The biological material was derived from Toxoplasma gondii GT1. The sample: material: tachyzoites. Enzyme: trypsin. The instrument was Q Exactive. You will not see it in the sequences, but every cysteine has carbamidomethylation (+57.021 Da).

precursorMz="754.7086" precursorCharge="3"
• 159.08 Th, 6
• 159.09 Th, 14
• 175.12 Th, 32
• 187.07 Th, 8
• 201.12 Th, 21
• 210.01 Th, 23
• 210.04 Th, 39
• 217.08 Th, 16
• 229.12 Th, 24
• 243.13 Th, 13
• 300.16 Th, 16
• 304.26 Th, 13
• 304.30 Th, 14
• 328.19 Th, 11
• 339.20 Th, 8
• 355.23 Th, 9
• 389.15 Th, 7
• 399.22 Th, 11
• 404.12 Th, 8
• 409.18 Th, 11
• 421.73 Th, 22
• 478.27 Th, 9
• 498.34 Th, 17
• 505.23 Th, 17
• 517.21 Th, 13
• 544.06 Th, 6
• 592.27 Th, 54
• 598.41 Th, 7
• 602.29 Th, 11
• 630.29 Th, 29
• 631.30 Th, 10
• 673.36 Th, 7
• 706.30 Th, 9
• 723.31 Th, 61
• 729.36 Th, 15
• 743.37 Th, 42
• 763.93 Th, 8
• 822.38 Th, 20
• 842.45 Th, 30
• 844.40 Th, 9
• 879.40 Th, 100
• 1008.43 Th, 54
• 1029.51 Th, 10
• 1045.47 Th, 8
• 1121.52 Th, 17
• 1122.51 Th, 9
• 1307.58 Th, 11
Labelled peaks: y8+ at 879.40, y6+ at 723.31, y9+ at 1008.43, y5+ at 592.27, b7+ at 743.37, y1+ at 175.12, b8+ at 842.45, b6+ at 630.29, internal ID at 229.12, internal ID-CO at 201.12, y7+ at 822.38, y10+ at 1121.52, y4+ at 505.23, internal TD at 217.08, internal IDA at 300.16, internal LE at 243.13, b5+ at 517.21, internal VID at 328.19, internal VIDA at 399.22, a6+ at 602.29, y12+ at 1307.58, internal GAII at 355.23, internal DA at 187.07, b3+ at 389.15, internal DA-CO at 159.08
Interpretation: LCDGAIIVIDALEGVMSNTDR
Match probability: 0.98
Runners-up: none
PTMs: only the fixed ones
Formula: C94H160N26O34S2
Calculated monoisotopic mass: 2261.1032 Da
Explained intensity: 70%
Cleavages seen: 14 of 20
Source protein: Elongation factor 2 family protein (TGGT1_286080, S7UP08)
Location: 232-252
Observed mass: 2261.104 Da